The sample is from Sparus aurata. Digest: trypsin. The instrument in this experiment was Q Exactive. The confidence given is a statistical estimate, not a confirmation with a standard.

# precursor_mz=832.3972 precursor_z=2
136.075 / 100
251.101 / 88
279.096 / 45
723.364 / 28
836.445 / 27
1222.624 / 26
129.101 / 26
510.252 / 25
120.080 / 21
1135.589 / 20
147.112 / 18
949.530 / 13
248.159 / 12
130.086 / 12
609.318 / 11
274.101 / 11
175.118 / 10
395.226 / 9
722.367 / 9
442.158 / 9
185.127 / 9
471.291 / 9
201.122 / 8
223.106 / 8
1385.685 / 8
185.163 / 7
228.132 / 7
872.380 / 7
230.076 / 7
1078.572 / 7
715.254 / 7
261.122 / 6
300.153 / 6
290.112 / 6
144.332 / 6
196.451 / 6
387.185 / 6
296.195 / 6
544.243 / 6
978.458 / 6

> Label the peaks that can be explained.
147.112 -> y1+ +K | 248.159 -> y2+ +T | 395.226 -> y3+ +F | 510.252 -> y4+ +D | 609.318 -> y5+ +V | 723.364 -> y6+ +N | 836.445 -> y7+ +L | 949.530 -> y8+ +I | 1078.572 -> y9+ +E | 1135.589 -> y10+ +G | 1222.624 -> y11+ +S | 1385.685 -> y12+ +Y | 279.096 -> b2+ +DY | 442.158 -> b3+ +Y | 715.254 -> b6+ +SGE | 129.101 -> y1-H2O+ | 130.086 -> y1-NH3+ | 251.101 -> a2+ | 228.132 -> int. LN | 274.101 -> int. SGE | 300.153 -> int. GEI | 387.185 -> int. SGEI | 120.080 -> immonium F | 136.075 -> immonium Y

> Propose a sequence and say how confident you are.
DYYSGEILNVDFTK [99%]

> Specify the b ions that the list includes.
b2, b3 and b6.